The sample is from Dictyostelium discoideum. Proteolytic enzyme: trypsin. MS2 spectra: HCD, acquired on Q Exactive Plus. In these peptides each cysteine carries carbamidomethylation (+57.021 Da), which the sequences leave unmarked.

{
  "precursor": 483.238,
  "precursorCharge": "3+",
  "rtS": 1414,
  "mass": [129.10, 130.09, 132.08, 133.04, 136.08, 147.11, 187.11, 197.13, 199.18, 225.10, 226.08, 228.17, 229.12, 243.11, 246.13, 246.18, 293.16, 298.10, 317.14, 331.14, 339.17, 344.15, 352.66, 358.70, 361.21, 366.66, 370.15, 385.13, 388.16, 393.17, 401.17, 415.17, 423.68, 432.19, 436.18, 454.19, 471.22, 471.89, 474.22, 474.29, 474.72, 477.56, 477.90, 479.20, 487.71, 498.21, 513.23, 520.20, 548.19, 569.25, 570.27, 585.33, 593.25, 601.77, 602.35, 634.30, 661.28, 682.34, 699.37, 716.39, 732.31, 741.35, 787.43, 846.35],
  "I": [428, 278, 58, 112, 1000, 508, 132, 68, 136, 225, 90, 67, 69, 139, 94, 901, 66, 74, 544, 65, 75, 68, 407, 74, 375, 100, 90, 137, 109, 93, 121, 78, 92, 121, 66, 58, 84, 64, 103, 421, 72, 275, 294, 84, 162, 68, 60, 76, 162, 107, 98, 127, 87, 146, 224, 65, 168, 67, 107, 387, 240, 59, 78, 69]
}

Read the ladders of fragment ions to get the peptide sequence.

Precursor: m/z 483.238; charge: 3+; neutral mass: 1446.692 Da.

y ions, from the C-terminus, starting at water plus a proton (19.018):
y1 147.11: +128.09 = K
y2 246.18: +99.07 = V
y3 361.21: +115.03 = D
y4 474.29: +113.08 = L/I
y5 602.35: +128.06 = Q
y6 716.39: +114.04 = N
y7 787.43: +71.04 = A
Going from the last y ion to the whole peptide (MH+): 660.27 = a stretch of undetermined residues

b ions in order from the N-terminus, measured from a proton (1.007):
b 388.16: +387.15 = a stretch of undetermined residues
b 548.19: +160.03 = C(+57.02)
b 661.28: +113.09 = L/I
b 732.31: +71.03 = A
b 846.35: +114.04 = N

The steps fix [387.15]CLANQLDVK, where a mass stands for residues that they leave open. I and L are not distinguished.

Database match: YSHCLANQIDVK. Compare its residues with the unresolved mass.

YSH weighs 387.154, for the gap of 387.15.
Calculated mass 1446.693 Da; observed 1446.692 Da.

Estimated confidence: 99%
Annotation:
ion	m/z
y1 +K	147.11
y2 +V	246.18
y3 +D	361.21
y4 +I	474.29
y5 +Q	602.35
y6 +N	716.39
y6^2	358.70
y7 +A	787.43
b3 +YSH	388.16
b4 +C	548.19
b5 +L	661.28
b5^2	331.14
b6 +A	732.31
b6^2	366.66
b7 +N	846.35
b7^2	423.68
b8^2 +Q	487.71
b10^2 +ID	601.77
y1-H2O	129.10
y1-NH3	130.09
y2-H2O	228.17
y5-NH3	585.33
y6-NH3	699.37
b3-H2O	370.15
b7-NH3^2	415.17
b8-NH3^2	479.20
b10-NH3^2	593.25
a4	520.20
precursor-NH3^3	477.56
int(SH)	225.10
int(ID)	229.12
int(NQ)	243.11
int(HC)	298.10
int(SHC)	385.13
int(NQID)	471.22
int(SHCL)	498.21
immonium C(cam)	133.04
immonium Y	136.08
precursor-NH3^3+i	477.90